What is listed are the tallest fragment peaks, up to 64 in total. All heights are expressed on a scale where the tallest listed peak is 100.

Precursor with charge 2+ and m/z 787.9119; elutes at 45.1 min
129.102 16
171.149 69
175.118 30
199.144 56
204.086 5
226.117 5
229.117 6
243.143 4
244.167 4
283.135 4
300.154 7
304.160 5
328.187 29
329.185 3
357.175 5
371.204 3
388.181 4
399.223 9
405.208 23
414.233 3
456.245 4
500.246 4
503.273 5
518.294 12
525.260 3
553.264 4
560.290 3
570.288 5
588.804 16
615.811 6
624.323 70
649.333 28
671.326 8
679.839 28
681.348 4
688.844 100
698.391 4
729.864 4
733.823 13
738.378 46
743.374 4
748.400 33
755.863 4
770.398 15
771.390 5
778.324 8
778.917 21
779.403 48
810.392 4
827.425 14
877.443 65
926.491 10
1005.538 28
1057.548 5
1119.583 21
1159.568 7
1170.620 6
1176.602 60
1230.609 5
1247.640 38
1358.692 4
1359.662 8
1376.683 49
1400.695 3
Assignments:
* 171.149 = a2
* 175.118 = y1
* 199.144 = b2
* 229.117 = int VE
* 243.143 = int NK
* 300.154 = int VEA
* 304.160 = y2
* 328.187 = b3
* 357.175 = int VEAG
* 371.204 = int AGNK
* 388.181 = y3-NH3
* 399.223 = b4
* 405.208 = y3
* 456.245 = b5
* 503.273 = y8^2+
* 518.294 = y4
* 553.264 = b6-NH3
* 560.290 = y9^2+
* 570.288 = b6
* 588.804 = y10^2+
* 615.811 = y11-NH3^2+
* 624.323 = y11^2+
* 649.333 = y5
* 679.839 = y12-H2O^2+
* 681.348 = b7-NH3
* 688.844 = y12^2+
* 729.864 = y13-NH3^2+
* 738.378 = y13^2+
* 748.400 = y6
* 779.403 = parent-NH3^2+
* 810.392 = b8-NH3
* 827.425 = b8
* 877.443 = y7
* 926.491 = b9
* 1005.538 = y8
* 1119.583 = y9
* 1159.568 = y10-NH3
* 1170.620 = b11
* 1176.602 = y10
* 1230.609 = y11-NH3
* 1247.640 = y11
* 1359.662 = y12-NH3
* 1376.683 = y12
* 1400.695 = b13
Proposed peptide: VVEAGNKEVMITER
Probability: 0.99
Modified residues: none; Molecular formula: C66H115N19O23S; Intensity explained: 88%; Neutral mass: 1573.809 Da; Order taken from the database: none

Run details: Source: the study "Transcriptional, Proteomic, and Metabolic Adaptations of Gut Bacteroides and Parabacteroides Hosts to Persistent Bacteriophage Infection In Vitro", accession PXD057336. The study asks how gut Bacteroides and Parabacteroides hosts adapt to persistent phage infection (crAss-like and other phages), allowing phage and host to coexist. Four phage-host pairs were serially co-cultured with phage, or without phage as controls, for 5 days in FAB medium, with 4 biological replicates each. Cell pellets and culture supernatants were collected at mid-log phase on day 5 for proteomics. Proteolytic enzyme: trypsin. Fragment spectra were generated by HCD and measured on Orbitrap Exploris 480.